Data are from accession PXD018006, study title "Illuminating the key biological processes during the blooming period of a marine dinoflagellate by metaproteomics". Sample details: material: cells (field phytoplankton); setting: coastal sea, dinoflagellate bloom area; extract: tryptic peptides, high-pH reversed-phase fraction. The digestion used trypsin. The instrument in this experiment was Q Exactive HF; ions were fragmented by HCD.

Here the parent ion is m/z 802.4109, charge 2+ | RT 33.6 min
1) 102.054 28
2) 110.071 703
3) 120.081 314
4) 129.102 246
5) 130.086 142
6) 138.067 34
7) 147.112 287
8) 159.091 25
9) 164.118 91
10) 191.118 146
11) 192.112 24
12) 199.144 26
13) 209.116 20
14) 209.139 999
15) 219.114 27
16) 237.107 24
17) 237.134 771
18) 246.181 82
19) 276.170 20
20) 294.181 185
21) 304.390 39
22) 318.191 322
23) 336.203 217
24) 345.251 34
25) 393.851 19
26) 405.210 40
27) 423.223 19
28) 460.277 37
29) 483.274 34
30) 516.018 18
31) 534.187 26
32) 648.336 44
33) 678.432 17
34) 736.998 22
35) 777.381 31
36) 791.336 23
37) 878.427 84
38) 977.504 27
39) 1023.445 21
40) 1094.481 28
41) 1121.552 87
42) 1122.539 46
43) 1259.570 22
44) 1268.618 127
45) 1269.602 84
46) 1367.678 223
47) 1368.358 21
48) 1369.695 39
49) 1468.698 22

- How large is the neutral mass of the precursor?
  Taking the proton mass 1.00728 off the m/z and then multiplying by 2 gives 1602.807 Da.

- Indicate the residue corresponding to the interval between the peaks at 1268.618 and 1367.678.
  Peak-to-peak difference 99.060; matches valine (V), residue mass 99.068.

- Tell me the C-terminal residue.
  It is lysine (K).

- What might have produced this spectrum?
  HVVFGSVTEGMDVVK
Reliability: almost certain

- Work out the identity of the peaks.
  209.139 (a2+), 237.134 (b2+), 110.071 (immonium H), 318.191 (b3-H2O+), 120.081 (immonium F), 147.112 (y1+), 129.102 (y1-H2O+), 1367.678 (y13+), 336.203 (b3+), 130.086 (y1-NH3+), 1268.618 (y12+), 1121.552 (y11+), 878.427 (y8+), 246.181 (y2+), 648.336 (y6+), 460.277 (y4+), 483.274 (b4+), 345.251 (y3+), 777.381 (y7+), 102.054 (immonium E), 977.504 (y9+), 199.144 (VV internal), 1259.570 (b12+)

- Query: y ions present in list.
  y1, y2, y3, y4, y6, y7, y8, y9, y11, y12 and y13.

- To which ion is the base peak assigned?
  Assignment for m/z 209.139: a2+, i.e. the first 2 residues (HV), charge 1+, minus CO.